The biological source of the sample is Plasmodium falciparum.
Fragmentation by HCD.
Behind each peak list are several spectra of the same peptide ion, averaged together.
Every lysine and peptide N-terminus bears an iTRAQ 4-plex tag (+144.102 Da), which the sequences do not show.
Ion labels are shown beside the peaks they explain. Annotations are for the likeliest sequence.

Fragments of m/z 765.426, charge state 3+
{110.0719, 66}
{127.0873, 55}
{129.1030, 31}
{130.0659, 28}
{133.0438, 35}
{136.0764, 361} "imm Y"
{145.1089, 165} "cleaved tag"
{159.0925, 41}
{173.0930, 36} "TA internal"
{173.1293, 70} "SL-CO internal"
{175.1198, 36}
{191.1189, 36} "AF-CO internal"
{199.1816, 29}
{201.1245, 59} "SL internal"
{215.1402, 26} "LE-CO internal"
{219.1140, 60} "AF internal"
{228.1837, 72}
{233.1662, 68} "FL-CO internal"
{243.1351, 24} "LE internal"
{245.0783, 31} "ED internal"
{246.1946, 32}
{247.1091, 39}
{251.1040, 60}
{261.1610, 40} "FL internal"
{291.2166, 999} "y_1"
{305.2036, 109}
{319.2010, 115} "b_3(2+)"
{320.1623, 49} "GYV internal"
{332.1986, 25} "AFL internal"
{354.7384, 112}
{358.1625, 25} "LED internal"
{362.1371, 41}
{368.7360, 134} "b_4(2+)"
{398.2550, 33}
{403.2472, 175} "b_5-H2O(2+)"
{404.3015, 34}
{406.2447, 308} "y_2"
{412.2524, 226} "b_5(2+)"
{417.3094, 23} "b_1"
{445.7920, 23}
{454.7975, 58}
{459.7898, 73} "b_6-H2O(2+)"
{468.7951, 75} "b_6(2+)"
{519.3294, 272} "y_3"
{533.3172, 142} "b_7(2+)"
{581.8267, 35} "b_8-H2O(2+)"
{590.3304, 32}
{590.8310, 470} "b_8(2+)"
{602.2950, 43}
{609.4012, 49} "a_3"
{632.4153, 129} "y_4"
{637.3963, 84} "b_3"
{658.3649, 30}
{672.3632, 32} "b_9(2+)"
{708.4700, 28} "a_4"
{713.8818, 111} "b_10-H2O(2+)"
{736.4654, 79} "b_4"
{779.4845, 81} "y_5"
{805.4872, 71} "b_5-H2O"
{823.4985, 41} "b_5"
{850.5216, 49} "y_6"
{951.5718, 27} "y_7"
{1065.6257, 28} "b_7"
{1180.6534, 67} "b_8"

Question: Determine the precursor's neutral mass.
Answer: With 1.00728 as the proton mass, (m/z − 1.00728) × 3 = 2293.256 Da.

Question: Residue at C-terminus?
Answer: Residue: lysine (K).

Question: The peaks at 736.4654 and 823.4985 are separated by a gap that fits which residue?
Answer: Gap: 87.0331 | Match: serine (S) | Residue mass: 87.0320

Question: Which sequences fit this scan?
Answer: {"KGYVSLEDYTAFLIDK": "99%"}